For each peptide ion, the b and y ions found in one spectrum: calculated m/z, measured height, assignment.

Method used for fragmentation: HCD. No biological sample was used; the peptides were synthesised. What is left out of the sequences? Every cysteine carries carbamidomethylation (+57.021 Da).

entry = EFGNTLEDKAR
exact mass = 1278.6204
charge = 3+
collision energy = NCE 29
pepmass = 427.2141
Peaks
[175.12,0.127] "y1"
[187.63,0.028] "y3++"
[245.14,0.088] "y4++"
[246.16,0.152] "y2"
[277.12,0.011] "b2"
[309.66,0.084] "y5++"
[366.21,0.307] "y6++"
[374.25,0.285] "y3"
[416.73,0.479] "y7++"
[473.75,0.168] "y8++"
[489.28,0.384] "y4"
[502.26,0.924] "y9++"
[575.80,0.086] "y10++"
[618.32,1.000] "y5"
[731.40,0.372] "y6"
[832.45,0.159] "y7"
[946.50,0.008] "y8"

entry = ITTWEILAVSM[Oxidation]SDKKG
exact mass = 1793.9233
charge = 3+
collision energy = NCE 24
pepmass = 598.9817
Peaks
[204.13,0.019] "y2"
[215.14,0.239] "b2"
[332.23,0.040] "y3"
[526.28,0.020] "y10++"
[582.82,0.067] "y11++"
[647.34,0.168] "y12++"
[740.38,0.296] "y13++"
[768.36,0.055] "y7"
[790.90,1.000] "y14++"
[841.43,0.559] "y15++"
[867.42,0.035] "y8"
[938.46,0.068] "y9"
[1051.55,0.053] "y10"

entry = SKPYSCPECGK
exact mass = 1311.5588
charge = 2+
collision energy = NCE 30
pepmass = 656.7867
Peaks
[147.11,0.009] "y1"
[204.13,0.026] "y2"
[216.13,0.352] "b2"
[313.19,0.009] "b3"
[364.16,0.073] "y3"
[500.70,0.009] "y8++"
[549.22,1.000] "y9++"
[590.26,0.199] "y5"
[613.27,0.033] "y10++"
[750.29,0.083] "y6"
[837.32,0.296] "y7"
[949.41,0.012] "b8"
[1000.39,0.148] "y8"
[1097.44,0.968] "y9"
[1109.44,0.009] "b9"

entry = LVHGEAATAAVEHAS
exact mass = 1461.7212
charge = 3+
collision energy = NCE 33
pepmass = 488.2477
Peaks
[106.05,0.076] "y1"
[177.09,0.056] "y2"
[213.16,0.070] "b2"
[268.64,0.017] "b5++"
[271.63,0.118] "y5++"
[304.16,0.036] "b6++"
[307.15,0.081] "y6++"
[314.15,0.937] "y3"
[339.68,0.035] "b7++"
[342.67,0.037] "y7++"
[350.22,0.386] "b3"
[390.21,0.112] "b8++"
[393.19,0.013] "y8++"
[407.24,0.097] "b4"
[425.72,0.043] "b9++"
[443.19,0.691] "y4"
[528.75,0.077] "y11++"
[536.28,0.300] "b5"
[542.26,0.772] "y5"
[607.32,0.681] "b6"
[613.29,1.000] "y6"
[678.36,0.711] "b7"
[684.33,0.406] "y7"
[779.40,0.263] "b8"
[785.38,0.087] "y8"
[850.44,0.104] "b9"
[921.48,0.067] "b10"